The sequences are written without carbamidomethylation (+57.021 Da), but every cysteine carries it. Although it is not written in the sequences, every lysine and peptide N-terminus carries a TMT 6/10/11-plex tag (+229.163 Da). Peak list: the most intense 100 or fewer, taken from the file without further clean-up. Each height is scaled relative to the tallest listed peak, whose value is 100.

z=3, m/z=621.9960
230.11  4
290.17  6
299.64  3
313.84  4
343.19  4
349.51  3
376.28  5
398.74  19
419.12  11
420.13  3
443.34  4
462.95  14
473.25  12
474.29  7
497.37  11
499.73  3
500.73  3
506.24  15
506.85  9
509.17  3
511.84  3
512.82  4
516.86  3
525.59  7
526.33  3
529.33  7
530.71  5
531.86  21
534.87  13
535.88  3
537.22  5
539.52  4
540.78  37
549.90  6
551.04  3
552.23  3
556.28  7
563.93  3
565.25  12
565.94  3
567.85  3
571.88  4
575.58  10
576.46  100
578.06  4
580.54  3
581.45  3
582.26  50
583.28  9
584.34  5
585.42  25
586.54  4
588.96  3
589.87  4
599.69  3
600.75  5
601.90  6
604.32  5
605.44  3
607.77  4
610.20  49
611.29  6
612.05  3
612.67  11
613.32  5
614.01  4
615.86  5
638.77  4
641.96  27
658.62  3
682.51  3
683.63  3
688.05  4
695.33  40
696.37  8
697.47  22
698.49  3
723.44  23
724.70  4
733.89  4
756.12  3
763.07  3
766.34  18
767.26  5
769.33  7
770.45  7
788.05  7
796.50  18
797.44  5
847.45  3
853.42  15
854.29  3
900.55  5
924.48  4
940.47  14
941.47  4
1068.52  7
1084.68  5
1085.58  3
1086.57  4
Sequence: IWPAVQSSALYEDR (prob. 99%)
Calculated monoisotopic mass: 1862.9730 Da
Explained intensity: 61%
Bond coverage: 11 of 13
From protein: Argininosuccinate synthase (Ass1, P09034)
Precursor neutral mass: 1862.966 Da
Termini: one end was not made by the enzyme
Residues whose order the peaks leave open: P3-A4, D13-R14
Annotated peaks: 290.17 y2, 343.19 b1, 398.74 b5++, 419.12 y3, 420.13 y3 iso1, 462.95 b6++, 497.37 b7-H2O++, 506.24 b7++, 529.33 b2, 534.87 y9++, 540.78 b8-H2O++, 565.25 y4-NH3, 576.46 b9-H2O++, 582.26 y4, 583.28 y4 iso1, 585.42 b9++, 641.96 b10++, 695.33 y5, 696.37 y5 iso1, 697.47 b4, 698.49 b4 iso1, 723.44 b11++, 766.34 y6, 767.26 y6 iso1, 796.50 b5, 797.44 b5 iso1, 853.42 y7, 854.29 y7 iso1, 924.48 b6, 940.47 y8, 941.47 y8 iso1, 1068.52 y9

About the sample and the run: Taxonomy: Rattus norvegicus. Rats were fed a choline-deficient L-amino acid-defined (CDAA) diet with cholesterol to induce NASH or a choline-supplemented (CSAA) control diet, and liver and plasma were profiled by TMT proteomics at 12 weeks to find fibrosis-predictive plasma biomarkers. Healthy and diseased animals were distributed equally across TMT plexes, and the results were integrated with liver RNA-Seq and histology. Sample details: strain: Han Wistar (RjHan:WI); time: 12 weeks on diet; diet: CDAA and CSAA animals mixed in one TMT plex. The proteins were cleaved with trypsin. The instrument in this experiment was Orbitrap Fusion Lumos; ions were fragmented by CID. Fragment m/z values are accurate only to about 0.5.